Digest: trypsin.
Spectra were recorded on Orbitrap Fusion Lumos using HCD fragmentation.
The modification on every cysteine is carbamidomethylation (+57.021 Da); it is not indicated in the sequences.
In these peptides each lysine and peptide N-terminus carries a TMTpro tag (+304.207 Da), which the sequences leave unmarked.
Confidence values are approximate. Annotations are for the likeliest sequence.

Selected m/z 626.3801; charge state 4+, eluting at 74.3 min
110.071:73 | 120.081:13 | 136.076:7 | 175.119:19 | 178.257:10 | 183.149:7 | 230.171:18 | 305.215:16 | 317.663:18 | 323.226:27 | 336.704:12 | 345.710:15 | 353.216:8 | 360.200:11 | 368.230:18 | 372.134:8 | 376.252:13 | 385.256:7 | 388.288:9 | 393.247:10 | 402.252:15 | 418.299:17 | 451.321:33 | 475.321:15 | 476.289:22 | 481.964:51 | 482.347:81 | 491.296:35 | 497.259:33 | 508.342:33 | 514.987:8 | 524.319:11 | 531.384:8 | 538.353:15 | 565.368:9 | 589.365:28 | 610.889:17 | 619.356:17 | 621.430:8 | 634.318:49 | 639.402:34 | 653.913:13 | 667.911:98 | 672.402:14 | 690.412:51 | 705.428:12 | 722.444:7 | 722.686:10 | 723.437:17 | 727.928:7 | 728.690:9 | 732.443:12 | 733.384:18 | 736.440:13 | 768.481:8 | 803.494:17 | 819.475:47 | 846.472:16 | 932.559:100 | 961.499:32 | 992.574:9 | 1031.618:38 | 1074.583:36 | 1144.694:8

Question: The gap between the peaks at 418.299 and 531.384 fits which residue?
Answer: Observed 113.085, residue mass 113.084, matched to leucine or isoleucine (L/I).

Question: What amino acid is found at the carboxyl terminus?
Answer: Residue: arginine (R).

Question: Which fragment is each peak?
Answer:
932.559  y8
667.911  b6²⁺
482.347  b3²⁺
110.071  immonium H
819.475  y7
1031.618  y9
491.296  b7³⁺
175.119  y1
368.230  y3-NH3
619.356  y5
610.889  b5²⁺
418.299  b1
305.215  cleaved tag
120.081  immonium F
736.440  b7²⁺
732.443  y6
524.319  b8³⁺
531.384  b2
372.134  int(PCN)
385.256  y3
727.928  b7-NH3²⁺

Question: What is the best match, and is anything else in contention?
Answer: IIKPCNHVLSLSFPIR, 99%

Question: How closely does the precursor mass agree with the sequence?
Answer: The calculated m/z is 626.3773, so the error is +4.4 ppm.

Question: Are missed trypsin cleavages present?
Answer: Zero missed sites.